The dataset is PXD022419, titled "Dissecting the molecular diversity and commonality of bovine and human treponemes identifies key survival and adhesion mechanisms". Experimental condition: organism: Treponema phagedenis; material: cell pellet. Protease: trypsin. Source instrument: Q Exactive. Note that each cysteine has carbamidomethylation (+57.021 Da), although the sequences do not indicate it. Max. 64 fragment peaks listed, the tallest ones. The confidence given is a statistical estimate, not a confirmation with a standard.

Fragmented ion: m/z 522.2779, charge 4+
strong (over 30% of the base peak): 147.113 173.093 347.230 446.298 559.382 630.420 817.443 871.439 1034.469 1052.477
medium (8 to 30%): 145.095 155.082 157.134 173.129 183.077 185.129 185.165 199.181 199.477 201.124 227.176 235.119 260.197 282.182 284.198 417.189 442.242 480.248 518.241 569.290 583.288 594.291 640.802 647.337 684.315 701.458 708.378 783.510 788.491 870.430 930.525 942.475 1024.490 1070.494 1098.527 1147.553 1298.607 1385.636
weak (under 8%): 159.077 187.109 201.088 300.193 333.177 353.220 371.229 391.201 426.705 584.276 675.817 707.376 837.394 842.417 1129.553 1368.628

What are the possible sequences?
EAPHKYEGGTLDSAAIVSLK, probability 99%

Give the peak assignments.
147.11 (y1), 260.20 (y2), 347.23 (y3), 446.30 (y4), 559.38 (y5), 630.42 (y6), 701.46 (y7), 788.49 (y8), 201.09 (b2), 1070.49 (b10), 1298.61 (b12), 1385.64 (b13), 870.43 (b17++), 647.34 (b19+++), 817.44 (y16-H2O++), 183.08 (b2-H2O), 417.19 (b4-H2O), 837.39 (b7-H2O), 1052.48 (b10-H2O), 583.29 (b11-H2O++), 640.80 (b12-H2O++), 684.32 (b13-H2O++), 173.09 (a2), 157.13 (int. AI-CO), 159.08 (int. GT), 173.13 (int. SL-CO), 185.13 (int. AI), 187.11 (int. VS), 201.12 (int. SL), 235.12 (int. PH), 282.18 (int. IVS-H2O), 284.20 (int. AIV), 300.19 (int. IVS), 371.23 (int. AIVS)
Probable co-eluting peptide: TAYINFGEK, charge 2, m/z 521.76; its peaks: 333.18 (y3), 480.25 (y4), 594.29 (y5), 707.38 (y6)